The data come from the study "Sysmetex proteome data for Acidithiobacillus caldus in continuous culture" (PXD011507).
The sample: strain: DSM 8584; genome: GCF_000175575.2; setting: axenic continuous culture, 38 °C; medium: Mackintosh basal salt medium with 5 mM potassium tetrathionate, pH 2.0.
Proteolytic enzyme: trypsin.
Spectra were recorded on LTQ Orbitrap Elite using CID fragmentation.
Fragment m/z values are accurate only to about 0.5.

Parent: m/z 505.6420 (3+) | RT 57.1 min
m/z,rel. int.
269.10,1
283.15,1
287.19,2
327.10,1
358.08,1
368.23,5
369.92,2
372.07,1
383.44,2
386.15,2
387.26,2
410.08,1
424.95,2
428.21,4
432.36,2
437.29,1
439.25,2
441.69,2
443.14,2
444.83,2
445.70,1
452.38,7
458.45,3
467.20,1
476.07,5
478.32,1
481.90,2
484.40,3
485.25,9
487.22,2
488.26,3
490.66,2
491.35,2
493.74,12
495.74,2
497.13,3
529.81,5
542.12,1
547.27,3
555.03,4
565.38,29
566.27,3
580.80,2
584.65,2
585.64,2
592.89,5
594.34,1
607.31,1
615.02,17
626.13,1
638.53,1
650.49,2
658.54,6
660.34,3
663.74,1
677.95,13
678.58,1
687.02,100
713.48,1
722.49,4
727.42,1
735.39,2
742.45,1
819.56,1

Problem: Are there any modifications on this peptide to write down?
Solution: None.

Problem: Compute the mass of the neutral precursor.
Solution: The m/z less the proton mass (1.00728), all multiplied by 3, is 1513.904 Da.

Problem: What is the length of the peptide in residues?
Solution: 16 residues in total.

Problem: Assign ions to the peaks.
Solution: 735.39 = y7; 529.81 = y10(2+) +PLL; 615.02 = y12(2+) +VA; 658.54 = y13(2+) +S; 687.02 = y14(2+) +G; 722.49 = y15(2+) +A; 547.27 = y5-18; 660.34 = y6-18; 677.95 = y14-18(2+); 565.38 = y5 or y11(2+)

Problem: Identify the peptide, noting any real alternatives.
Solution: AAGSVAPLLGLPIAHK [0.99]

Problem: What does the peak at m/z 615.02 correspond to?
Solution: That's y12(2+) at m/z 615.02, in other words the last 12 residues (VAPLLGLPIAHK), charge 2+.

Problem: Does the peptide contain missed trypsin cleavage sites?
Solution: Zero missed sites.

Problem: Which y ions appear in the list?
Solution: y7, y10, y12, y13, y14 and y15.